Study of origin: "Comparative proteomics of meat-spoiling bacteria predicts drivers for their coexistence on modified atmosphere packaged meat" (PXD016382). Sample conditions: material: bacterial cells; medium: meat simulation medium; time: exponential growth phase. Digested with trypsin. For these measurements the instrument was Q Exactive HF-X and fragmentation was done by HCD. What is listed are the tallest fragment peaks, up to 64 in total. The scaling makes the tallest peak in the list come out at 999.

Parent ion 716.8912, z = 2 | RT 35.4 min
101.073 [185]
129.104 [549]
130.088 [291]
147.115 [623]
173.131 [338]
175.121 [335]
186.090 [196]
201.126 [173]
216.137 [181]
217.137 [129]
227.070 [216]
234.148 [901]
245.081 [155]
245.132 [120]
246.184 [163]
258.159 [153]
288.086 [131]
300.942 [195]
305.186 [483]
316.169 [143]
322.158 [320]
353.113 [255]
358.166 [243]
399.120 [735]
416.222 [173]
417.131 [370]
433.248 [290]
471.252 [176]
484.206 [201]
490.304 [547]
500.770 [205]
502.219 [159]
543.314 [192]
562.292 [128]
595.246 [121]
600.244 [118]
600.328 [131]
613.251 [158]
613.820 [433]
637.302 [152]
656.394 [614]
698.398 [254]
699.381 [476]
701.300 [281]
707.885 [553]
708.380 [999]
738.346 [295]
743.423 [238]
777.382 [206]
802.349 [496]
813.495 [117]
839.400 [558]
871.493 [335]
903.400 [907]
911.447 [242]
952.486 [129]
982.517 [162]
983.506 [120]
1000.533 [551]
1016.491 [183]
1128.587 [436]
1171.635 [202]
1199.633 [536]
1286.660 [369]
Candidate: RVTWLSQEQASK
Certainty: 99%
PTMs: none; Formula: C62H101N19O20; Theoretical neutral mass: 1431.7470 Da; Precursor mass error: +14.5 ppm; Intensity explained: 51%; Neutral mass: 1431.768 Da; Residues the ladder does not order: R1-W4
Peaks accounted for: 147.115 = y1; 234.148 = y2; 305.186 = y3; 433.248 = y4; 562.292 = y5; 777.382 = y7; 543.314 = b4; 656.394 = b5; 743.423 = b6; 871.493 = b7; 1000.533 = b8; 500.770 = b8++; 1128.587 = b9; 1199.633 = b10; 600.328 = b10++; 1286.660 = b11; 129.104 = y1-H2O; 130.088 = y1-NH3; 216.137 = y2-H2O; 416.222 = y4-NH3; 982.517 = b8-H2O; 983.506 = b8-NH3; 1171.635 = a10; 707.885 = parent-H2O++; 708.380 = parent-NH3++; 173.131 = VT-CO internal; 201.126 = VT internal; 101.073 = Imm-Q